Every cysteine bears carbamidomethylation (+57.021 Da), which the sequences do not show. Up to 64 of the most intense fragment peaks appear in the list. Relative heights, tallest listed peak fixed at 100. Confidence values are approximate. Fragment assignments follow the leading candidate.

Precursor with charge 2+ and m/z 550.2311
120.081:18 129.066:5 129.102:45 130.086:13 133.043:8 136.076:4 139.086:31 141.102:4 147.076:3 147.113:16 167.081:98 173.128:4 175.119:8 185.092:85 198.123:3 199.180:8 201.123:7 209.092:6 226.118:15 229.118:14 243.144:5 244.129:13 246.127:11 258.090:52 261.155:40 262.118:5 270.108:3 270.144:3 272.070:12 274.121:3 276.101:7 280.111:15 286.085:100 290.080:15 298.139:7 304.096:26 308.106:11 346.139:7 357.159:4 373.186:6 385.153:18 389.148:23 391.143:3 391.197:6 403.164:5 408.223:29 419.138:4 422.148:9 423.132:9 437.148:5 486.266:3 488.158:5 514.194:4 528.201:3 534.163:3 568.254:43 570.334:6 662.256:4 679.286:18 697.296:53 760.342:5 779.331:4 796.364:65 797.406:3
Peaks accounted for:
147.113 y1 +K
261.155 y2 +N
408.223 y3 +F
568.254 y4 +C
697.296 y5 +E
796.364 y6 +V
304.096 b2 +[Carbamyl]-EM
403.164 b3 +V
129.102 y1-H2O
130.086 y1-NH3
243.144 y2-H2O
244.129 y2-NH3
391.197 y3-NH3
679.286 y5-H2O
779.331 y6-NH3
286.085 b2-H2O
385.153 b3-H2O
514.194 b4-H2O
276.101 a2
201.123 int VE-CO
229.118 int VE
262.118 int FN
272.070 int EC-H2O
280.111 int CF-CO
290.080 int EC
308.106 int CF
389.148 int VEC
419.138 int ECF-H2O
422.148 int CFN
437.148 int ECF
120.081 F immonium
133.043 C(cam) immonium
Sequences that fit:
  [Carbamyl]-EMVECFNK (confidence 0.99)
Modified residues: carbamylation on the N-terminus; Theoretical neutral mass: 1098.4474 Da; Taxon: Homo sapiens; Measured neutral mass: 1098.448 Da

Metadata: The biological material was derived from Homo sapiens. Digestion protease: trypsin. For these spectra the fragmentation method was HCD.